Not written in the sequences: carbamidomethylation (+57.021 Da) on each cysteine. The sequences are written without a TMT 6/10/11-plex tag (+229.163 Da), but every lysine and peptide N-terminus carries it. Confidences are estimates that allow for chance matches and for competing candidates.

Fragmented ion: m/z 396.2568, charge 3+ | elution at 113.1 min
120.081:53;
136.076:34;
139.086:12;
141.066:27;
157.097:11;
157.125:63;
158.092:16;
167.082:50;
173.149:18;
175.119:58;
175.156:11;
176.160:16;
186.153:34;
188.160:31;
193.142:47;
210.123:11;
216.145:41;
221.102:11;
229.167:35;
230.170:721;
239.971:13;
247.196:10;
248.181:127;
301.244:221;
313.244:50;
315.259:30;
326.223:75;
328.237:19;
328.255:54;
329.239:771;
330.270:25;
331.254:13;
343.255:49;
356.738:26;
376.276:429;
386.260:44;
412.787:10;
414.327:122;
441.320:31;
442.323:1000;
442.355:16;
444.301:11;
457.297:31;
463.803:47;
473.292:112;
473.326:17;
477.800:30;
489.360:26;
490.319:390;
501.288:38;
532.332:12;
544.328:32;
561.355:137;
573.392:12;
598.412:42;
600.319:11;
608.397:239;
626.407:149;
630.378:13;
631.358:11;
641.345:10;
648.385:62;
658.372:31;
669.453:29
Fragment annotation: whole tag 230.170, a1 301.244, b1 329.239, y1 376.276, a2 414.327, b2 442.323, y2-NH3 473.292, y2 490.319, y3-NH3 544.328, y3 561.355, a4 598.412, b4-H2O 608.397, b4 626.407, y4-H2O 630.378, y4-NH3 631.358, y4 648.385
Best match: VIPSANK
Match confidence: near certain, 99%
Calculated mass: 1185.7487 Da
Precursor error: -0.1 ppm
Explained intensity: 75%
Cleavages seen: 6 of 6
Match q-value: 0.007

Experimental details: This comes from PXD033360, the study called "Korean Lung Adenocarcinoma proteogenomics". Organism of origin: Homo sapiens. Sample conditions: material: lung tissue; clinical group: never-smoker lung adenocarcinoma without EGFR or ALK alteration; extract: tryptic peptides, high-pH reversed-phase fraction, global proteome; fraction: 19. The peptides come from proteins digested with trypsin. Spectra were acquired by HCD fragmentation; the instrument was Q Exactive.